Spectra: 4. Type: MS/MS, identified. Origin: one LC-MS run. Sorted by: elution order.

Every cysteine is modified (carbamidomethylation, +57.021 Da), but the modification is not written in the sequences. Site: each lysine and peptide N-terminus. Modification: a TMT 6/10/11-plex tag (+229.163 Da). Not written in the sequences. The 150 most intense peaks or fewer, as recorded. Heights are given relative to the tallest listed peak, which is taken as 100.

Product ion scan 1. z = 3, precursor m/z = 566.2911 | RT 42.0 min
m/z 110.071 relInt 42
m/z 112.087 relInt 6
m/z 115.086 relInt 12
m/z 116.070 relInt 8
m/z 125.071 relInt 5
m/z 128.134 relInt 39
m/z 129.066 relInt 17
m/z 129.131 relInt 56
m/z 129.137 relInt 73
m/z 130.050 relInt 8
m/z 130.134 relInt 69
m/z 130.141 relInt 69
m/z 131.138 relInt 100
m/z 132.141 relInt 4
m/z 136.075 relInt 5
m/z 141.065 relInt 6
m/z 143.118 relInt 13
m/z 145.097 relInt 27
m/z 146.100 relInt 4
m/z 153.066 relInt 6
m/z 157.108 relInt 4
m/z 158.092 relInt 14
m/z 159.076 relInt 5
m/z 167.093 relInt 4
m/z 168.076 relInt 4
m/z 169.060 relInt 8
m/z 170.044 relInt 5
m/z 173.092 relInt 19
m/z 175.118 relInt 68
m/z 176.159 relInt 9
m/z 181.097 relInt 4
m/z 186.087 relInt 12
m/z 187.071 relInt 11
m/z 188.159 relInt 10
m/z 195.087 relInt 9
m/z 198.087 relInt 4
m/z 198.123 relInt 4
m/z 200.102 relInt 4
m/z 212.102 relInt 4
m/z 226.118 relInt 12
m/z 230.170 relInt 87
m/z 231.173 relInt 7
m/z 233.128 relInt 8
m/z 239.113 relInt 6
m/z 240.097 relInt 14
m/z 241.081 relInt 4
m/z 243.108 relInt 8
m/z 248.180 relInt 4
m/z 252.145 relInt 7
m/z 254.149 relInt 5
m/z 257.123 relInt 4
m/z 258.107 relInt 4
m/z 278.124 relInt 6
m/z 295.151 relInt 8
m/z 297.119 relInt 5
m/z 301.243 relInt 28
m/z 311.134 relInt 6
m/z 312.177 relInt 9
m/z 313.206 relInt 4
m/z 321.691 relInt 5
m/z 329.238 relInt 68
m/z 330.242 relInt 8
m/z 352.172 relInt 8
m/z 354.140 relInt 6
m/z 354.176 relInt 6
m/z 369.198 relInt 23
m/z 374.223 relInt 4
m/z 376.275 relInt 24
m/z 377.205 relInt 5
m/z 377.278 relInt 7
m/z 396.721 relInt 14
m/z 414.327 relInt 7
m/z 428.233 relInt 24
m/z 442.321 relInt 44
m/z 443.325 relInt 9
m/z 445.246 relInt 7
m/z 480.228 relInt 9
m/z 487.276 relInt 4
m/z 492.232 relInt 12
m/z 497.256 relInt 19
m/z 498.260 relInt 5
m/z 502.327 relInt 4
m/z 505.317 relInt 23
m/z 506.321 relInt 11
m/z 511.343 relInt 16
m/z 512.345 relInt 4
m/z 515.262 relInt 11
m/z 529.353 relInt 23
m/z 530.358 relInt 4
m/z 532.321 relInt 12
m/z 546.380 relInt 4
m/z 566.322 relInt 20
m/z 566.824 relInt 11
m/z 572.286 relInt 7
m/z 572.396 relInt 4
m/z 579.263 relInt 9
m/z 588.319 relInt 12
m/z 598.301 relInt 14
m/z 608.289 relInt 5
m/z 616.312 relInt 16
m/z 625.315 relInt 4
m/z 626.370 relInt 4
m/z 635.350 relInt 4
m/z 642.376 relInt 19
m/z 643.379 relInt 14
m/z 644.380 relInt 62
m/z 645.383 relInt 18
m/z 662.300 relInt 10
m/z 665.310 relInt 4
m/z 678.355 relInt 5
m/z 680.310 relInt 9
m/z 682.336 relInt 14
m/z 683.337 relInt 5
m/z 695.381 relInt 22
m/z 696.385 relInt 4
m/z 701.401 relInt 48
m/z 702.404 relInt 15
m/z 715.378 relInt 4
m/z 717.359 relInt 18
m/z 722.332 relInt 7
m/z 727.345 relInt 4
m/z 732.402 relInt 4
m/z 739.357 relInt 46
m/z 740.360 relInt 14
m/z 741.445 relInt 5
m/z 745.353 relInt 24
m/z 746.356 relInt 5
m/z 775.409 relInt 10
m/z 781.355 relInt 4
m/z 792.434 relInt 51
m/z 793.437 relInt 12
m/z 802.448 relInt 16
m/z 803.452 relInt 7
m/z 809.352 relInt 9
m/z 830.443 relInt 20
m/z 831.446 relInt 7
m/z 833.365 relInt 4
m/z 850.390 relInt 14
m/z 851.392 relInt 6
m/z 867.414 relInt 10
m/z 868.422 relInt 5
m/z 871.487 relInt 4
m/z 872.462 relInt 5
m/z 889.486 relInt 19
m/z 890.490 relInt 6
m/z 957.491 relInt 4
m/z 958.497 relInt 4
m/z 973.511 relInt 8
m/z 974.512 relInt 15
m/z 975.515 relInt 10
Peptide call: VISDGEQGGQQGHR
Est. probability: 99%
PTMs: only the fixed ones
Matched intensity: 62%
Taxon: Homo sapiens
Annotation: immonium H = 110.071, immonium R-NH3 = 112.087, reporter = 128.134, reporter = 129.131, reporter = 129.137, reporter = 130.134, reporter = 130.141, reporter = 131.138, reporter isotope = 132.141, y1-H2O = 157.108, y1-NH3 = 158.092, int GE-CO = 159.076, int GH-CO = 167.093, int GE-H2O = 169.060, y1 = 175.118, int QG = 186.087, int GE = 187.071, int GH = 195.087, cleaved tag = 230.170, cleaved tag isotope = 231.173, int EQ-H2O = 240.097, int QGG = 243.108, int QQ = 257.123, int EQ = 258.107, y2-NH3 = 295.151, a1 = 301.243, y2 = 312.177, b1 = 329.238, b1 isotope = 330.242, y3-NH3 = 352.172, y3 = 369.198, a2 = 414.327, b2 = 442.321, b2 isotope = 443.325, y4-NH3 = 480.228, y4 = 497.256, y4 isotope = 498.260, b3-H2O = 511.343, b3-H2O isotope = 512.345, b3 = 529.353, b3 isotope = 530.358, y5-NH3 = 608.289, y5 = 625.315, b4-H2O = 626.370, b4 = 644.380, b4 isotope = 645.383, y6-NH3 = 665.310, y6 = 682.336, y6 isotope = 683.337, b5 = 701.401, b5 isotope = 702.404, y7-NH3 = 722.332, y7 = 739.357, y7 isotope = 740.360, a6 = 802.448, a6 isotope = 803.452, b6 = 830.443, b6 isotope = 831.446, y8-NH3 = 850.390, y8-NH3 isotope = 851.392, y8 = 867.414, y8 isotope = 868.422

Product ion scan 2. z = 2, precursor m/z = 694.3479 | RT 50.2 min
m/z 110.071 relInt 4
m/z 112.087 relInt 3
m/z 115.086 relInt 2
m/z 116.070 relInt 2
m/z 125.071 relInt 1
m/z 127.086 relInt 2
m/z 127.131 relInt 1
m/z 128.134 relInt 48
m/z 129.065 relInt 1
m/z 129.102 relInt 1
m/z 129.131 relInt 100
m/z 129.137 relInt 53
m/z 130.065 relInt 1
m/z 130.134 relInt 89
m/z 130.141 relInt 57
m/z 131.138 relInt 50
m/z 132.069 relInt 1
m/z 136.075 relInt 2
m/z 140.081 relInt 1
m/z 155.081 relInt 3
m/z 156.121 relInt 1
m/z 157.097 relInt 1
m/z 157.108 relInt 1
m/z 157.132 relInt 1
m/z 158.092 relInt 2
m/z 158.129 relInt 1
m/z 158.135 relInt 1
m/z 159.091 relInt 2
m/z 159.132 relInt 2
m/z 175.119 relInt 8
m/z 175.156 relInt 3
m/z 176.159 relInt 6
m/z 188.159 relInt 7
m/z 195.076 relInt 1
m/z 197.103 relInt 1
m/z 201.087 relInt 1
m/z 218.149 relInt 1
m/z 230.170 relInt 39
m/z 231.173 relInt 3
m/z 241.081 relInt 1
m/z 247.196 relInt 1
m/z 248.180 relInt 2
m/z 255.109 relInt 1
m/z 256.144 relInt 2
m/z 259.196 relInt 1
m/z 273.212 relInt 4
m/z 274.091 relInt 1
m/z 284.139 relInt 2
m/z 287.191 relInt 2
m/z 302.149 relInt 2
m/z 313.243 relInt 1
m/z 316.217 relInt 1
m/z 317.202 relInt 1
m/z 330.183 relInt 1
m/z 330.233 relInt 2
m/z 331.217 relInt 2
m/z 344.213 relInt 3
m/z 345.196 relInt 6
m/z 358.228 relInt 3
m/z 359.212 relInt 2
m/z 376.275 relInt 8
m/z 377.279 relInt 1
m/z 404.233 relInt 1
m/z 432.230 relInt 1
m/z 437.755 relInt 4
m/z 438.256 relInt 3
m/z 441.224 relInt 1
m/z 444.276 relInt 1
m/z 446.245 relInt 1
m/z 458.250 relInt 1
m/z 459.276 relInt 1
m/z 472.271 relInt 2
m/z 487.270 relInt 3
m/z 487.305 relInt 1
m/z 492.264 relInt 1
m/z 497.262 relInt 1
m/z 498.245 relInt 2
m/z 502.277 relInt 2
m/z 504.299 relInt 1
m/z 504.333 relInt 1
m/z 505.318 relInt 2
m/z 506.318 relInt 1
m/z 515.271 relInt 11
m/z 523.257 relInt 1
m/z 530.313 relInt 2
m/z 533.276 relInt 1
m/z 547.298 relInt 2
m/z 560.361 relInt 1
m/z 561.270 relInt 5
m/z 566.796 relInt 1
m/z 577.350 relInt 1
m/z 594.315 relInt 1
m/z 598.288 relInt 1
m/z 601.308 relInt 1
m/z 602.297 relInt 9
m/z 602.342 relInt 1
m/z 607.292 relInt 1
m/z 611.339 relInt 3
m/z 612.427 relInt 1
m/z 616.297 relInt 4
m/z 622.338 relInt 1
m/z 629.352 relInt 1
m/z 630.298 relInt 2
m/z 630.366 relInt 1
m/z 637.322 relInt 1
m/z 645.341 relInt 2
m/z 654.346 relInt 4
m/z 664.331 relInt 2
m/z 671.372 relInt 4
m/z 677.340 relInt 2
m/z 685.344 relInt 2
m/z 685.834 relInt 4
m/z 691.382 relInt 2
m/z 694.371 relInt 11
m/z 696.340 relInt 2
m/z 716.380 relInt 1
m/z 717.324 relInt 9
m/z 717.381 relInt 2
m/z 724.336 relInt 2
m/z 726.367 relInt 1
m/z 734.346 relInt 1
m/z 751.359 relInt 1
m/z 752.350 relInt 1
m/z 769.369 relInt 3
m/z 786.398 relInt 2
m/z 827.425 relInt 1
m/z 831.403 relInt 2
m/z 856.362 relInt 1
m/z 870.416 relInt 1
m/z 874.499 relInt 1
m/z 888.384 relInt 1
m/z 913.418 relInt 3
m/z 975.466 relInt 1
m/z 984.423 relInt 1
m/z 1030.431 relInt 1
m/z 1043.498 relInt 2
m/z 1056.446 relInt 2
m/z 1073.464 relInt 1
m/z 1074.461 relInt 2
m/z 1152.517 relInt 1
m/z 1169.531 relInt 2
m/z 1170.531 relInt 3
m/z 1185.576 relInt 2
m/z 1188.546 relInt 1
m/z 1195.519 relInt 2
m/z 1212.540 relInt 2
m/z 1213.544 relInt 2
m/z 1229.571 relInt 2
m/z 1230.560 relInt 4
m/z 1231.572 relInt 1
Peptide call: GAEDDRGPWR
Est. probability: 99%
PTMs: only the fixed ones
Matched intensity: 71%
Taxon: Homo sapiens
Annotation: immonium R-NH3 = 112.087, reporter = 127.131, reporter = 128.134, reporter = 129.131, reporter = 129.137, reporter = 130.134, reporter = 130.141, reporter = 131.138, y1-H2O = 157.108, y1-NH3 = 158.092, immonium W = 159.091, y1 = 175.119, cleaved tag = 230.170, cleaved tag isotope = 231.173, a1 = 259.196, b1 = 287.191, a2 = 330.233, b2 = 358.228, y3-NH3 = 441.224, y3 = 458.250, a3 = 459.276, b3 = 487.270, y4-H2O = 497.262, y4-NH3 = 498.245, y4 = 515.271, b9-H2O++ = 598.288, b4 = 602.297, b9++ = 607.292, y5-NH3 = 654.346, y5 = 671.372, parent-H2O++ = 685.344, parent-NH3++ = 685.834, b5 = 717.324, y6-NH3 = 769.369, y6 = 786.398, b7-NH3 = 913.418

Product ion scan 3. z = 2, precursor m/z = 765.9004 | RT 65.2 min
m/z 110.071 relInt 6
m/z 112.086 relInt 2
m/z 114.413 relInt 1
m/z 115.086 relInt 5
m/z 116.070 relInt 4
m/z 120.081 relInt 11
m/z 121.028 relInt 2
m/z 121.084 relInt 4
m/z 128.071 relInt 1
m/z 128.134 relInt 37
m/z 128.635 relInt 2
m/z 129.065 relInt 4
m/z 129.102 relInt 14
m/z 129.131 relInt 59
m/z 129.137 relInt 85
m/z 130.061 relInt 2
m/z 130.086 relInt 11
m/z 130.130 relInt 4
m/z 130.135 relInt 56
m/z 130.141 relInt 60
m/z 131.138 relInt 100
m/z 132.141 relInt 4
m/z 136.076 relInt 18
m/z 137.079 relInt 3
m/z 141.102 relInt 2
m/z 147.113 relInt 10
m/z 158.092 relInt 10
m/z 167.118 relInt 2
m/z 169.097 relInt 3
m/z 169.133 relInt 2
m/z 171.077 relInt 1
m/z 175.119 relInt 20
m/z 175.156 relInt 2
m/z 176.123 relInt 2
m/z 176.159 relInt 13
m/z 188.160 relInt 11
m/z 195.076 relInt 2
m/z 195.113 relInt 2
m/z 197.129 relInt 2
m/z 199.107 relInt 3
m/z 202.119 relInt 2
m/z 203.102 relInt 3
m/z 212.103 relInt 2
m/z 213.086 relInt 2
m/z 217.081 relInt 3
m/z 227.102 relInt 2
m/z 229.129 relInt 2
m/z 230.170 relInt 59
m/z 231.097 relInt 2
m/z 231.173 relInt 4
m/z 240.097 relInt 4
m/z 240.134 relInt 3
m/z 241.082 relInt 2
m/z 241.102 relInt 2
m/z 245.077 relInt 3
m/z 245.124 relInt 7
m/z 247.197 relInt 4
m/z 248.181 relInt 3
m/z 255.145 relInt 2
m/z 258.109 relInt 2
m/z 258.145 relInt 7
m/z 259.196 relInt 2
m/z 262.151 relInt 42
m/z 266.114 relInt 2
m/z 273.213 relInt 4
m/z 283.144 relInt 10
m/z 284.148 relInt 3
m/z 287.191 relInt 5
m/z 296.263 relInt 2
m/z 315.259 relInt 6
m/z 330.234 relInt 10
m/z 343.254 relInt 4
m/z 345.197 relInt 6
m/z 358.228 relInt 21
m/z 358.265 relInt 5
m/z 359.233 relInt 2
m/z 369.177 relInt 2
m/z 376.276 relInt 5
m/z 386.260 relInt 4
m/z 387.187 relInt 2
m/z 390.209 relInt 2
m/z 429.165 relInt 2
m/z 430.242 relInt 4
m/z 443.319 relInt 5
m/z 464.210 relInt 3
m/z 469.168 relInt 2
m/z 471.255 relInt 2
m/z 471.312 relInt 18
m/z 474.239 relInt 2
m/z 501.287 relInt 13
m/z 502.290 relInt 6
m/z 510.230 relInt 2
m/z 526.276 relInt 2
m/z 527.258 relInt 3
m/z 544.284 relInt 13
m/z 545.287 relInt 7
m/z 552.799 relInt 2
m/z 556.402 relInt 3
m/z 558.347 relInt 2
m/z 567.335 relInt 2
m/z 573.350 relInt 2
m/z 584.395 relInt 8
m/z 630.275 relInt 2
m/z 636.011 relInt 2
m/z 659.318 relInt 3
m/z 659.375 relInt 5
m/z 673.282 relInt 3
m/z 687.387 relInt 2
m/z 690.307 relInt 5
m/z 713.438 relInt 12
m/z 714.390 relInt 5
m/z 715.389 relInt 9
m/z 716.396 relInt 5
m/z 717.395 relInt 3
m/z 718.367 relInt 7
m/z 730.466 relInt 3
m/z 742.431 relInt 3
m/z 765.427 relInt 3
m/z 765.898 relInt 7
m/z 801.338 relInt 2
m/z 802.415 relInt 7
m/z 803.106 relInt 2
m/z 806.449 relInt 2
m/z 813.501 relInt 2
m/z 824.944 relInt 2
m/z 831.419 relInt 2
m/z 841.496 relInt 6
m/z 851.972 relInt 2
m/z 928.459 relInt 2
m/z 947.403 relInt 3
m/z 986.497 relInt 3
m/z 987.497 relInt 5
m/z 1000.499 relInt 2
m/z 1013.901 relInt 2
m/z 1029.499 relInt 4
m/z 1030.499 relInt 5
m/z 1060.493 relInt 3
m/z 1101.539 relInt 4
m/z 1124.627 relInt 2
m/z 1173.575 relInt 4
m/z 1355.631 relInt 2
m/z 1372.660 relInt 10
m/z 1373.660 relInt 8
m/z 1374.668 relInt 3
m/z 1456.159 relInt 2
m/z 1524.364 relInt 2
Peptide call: QLLEQPESDSR
Est. probability: 99%
PTMs: only the fixed ones
Matched intensity: 60%
Taxon: Homo sapiens
Annotation: immonium R-NH3 = 112.086, reporter = 128.134, reporter = 129.131, reporter = 129.137, reporter = 130.130, reporter = 130.135, reporter = 130.141, reporter = 131.138, reporter isotope = 132.141, y1-NH3 = 158.092, y1 = 175.119, y1 isotope = 176.123, cleaved tag = 230.170, cleaved tag isotope = 231.173, y2-NH3 = 245.124, y2 = 262.151, a1 = 330.234, b1 = 358.228, b1 isotope = 359.233, a2 = 443.319, y4 = 464.210, b2 = 471.312, a3 = 556.402, b3 = 584.395, y6-NH3 = 673.282, y6 = 690.307, b4 = 713.438, parent++ = 765.898, y7-NH3 = 801.338, a5 = 813.501, b5 = 841.496, y8 = 947.403, y9 = 1060.493, y10 = 1173.575

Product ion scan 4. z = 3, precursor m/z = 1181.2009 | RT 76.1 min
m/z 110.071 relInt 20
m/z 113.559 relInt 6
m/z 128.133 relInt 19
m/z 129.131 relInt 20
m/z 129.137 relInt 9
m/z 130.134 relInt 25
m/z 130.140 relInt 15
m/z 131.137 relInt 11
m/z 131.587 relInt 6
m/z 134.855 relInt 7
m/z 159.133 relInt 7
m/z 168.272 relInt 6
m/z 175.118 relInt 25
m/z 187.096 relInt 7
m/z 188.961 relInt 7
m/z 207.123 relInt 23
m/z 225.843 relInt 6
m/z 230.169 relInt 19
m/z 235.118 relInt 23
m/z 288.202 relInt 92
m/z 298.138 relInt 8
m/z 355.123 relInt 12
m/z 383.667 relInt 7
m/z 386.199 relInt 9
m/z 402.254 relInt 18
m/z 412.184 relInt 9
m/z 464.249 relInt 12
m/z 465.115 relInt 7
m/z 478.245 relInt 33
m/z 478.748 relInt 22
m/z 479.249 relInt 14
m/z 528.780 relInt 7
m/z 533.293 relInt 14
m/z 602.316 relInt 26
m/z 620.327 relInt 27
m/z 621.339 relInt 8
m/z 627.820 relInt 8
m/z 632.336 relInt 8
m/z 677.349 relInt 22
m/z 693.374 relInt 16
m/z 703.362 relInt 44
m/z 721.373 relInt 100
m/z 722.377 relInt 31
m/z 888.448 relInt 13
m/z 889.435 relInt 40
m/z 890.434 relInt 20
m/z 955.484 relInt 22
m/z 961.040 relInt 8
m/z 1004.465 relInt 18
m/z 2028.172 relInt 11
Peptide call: TAMSTPHVAEPAENEQDEQDENGAEASADLR
Est. probability: 90%
PTMs: only the fixed ones
Matched intensity: 81%
Taxon: Homo sapiens
Annotation: immonium H = 110.071, reporter = 128.133, reporter = 129.131, reporter = 129.137, reporter = 130.134, reporter = 130.140, reporter = 131.137, y1 = 175.118, int PH-CO = 207.123, cleaved tag = 230.169, int PH = 235.118, y2 = 288.202, int AEP = 298.138, y3-NH3 = 386.199, b2 = 402.254, int PAEN = 412.184, b7++ = 478.245, b7++ isotope = 478.748, b7++ 2nd isotope = 479.249, b3 = 533.293, b4-H2O = 602.316, b4 = 620.327, b10++ = 627.820, y6 = 632.336, a5 = 693.374, b5-H2O = 703.362, b5 = 721.373, b5 isotope = 722.377, y9 = 889.435, y9 isotope = 890.434, b7 = 955.484

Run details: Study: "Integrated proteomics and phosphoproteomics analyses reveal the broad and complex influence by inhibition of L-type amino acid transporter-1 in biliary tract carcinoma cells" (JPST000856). Species: Homo sapiens. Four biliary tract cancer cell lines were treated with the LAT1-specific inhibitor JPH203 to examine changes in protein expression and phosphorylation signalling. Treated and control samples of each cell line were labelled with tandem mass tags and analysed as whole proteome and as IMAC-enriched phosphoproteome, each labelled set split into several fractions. Digest: trypsin. Measured on Q Exactive.